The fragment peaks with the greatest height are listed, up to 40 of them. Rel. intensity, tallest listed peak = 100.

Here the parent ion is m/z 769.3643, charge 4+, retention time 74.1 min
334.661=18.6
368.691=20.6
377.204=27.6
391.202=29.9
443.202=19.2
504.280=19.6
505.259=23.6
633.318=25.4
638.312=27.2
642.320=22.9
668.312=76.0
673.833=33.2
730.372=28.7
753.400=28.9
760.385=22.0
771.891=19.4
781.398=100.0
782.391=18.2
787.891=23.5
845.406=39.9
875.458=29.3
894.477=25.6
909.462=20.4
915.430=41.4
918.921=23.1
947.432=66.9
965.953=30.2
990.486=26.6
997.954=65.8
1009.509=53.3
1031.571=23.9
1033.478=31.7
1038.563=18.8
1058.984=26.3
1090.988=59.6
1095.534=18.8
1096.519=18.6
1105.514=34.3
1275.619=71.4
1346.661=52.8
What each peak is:
334.661 b7^2+
391.202 b8^2+
443.202 b4
504.280 y4
505.259 b10^2+
633.318 y5
638.312 y11^2+
668.312 b7
673.833 y12^2+
730.372 y13^2+
753.400 a8
781.398 b8
787.891 y14^2+
845.406 y15^2+
875.458 y7
894.477 b9
915.430 y17-CH4SO^2+
918.921 y16^2+
947.432 y17^2+
965.953 y18-CH4SO^2+
990.486 y8
997.954 y18^2+
1009.509 b10
1033.478 y19^2+
1058.984 y20-CH4SO^2+
1090.988 y20^2+
1105.514 y9
1275.619 y11
1346.661 y12
What it could be:
* GNRDPGALLDATGM(ox)DDLAGLDDNKEESIR (99%)
PTMs: oxidation on M14; Molecular formula: C124H204N38O51S; Monoisotopic mass: 3073.4258 Da; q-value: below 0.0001; Observed mass: 3073.428 Da; Order taken from the database: G1-D4, P5-A7, G19-L20, N23-K24, E26-R29

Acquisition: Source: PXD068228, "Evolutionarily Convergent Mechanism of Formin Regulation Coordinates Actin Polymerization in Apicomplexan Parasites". The material is from Toxoplasma gondii ME49. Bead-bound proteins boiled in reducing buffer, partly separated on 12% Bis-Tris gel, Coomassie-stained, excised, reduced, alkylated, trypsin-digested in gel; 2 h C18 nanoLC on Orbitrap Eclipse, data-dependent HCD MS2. Recorded for this sample: strain: ME49; extract: in-gel tryptic digest. The sample was digested using trypsin. Analysis was carried out on Orbitrap Eclipse.